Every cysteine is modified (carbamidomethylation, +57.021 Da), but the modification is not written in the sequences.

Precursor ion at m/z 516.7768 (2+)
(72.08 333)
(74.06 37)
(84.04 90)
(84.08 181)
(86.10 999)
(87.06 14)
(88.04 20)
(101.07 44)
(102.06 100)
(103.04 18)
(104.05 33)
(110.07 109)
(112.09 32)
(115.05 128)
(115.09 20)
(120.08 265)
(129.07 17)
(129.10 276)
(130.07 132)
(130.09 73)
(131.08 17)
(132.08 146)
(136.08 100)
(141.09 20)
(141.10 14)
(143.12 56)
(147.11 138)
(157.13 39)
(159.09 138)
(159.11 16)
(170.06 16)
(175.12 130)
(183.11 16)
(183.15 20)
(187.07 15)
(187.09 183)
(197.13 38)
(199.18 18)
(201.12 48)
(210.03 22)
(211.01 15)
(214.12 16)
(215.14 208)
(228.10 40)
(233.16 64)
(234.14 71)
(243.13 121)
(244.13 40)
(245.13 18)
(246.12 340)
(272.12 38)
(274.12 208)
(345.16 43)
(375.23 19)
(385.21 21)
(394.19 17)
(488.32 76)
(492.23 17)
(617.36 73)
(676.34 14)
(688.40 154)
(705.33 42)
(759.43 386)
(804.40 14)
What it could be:
1. SWAAEIISR | confident, 99%
Elemental formula: C46H73N13O14
Theoretical neutral mass: 1031.5400 Da
Precursor error: -0.9 ppm
Intensity explained: 53%
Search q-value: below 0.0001
Measured neutral mass: 1031.539 Da
Ions assigned:
84.04	Imm-E-H2O
86.10	Imm-L/I
102.06	Imm-E
112.09	Imm-R-NH3
159.09	Imm-W
175.12	y1
183.11	int(IS-H2O)
201.12	int(IS)
215.14	int(EI-CO)
243.13	int(EI)
245.13	y2-NH3
246.12	a2
272.12	int(AAE)
274.12	b2
345.16	b3
375.23	y3
385.21	int(AAEI)
488.32	y4
617.36	y5
688.40	y6
759.43	y7

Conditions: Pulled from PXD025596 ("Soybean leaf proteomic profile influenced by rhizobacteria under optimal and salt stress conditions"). The specimen is from Glycine max. The sample: material: leaf; setting: growth chamber, vermiculite; time: 28 days after planting. Protein digestion was performed with trypsin. Analysis was carried out on Q Exactive HF.